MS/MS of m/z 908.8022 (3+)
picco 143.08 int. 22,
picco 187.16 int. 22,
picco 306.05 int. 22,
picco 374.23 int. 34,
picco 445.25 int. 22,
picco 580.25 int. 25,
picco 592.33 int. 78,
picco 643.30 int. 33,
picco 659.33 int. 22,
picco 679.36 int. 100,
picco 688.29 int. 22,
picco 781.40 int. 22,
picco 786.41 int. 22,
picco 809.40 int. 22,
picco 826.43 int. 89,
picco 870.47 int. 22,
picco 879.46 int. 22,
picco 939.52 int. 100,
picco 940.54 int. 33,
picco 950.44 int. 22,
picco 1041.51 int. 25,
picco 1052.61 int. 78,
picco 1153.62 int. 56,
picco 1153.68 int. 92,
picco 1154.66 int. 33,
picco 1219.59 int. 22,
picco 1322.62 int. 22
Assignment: AAEELEKEGINC(+57.02)NLTLLFSFAQAR, probability 0.85; something unlisted, probability 0.15
Modifications: carbamidomethylation on C12
Mass error: +9.5 ppm
Share of listed intensity explained: 53%
Bond coverage: 8 of 23
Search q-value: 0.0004
Annotation:
y4: 445.25
y5: 592.33
b6: 643.30
y6: 679.36
y7-NH3: 809.40
y7: 826.43
y8: 939.52
y9: 1052.61
y10: 1153.62

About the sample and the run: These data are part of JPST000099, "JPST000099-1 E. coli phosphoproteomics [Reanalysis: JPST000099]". The sample material stems from Escherichia coli. Recorded for this sample: extract: phosphopeptide enrichment. The protein sample was treated with trypsin for digestion. Source instrument: TripleTOF 5600.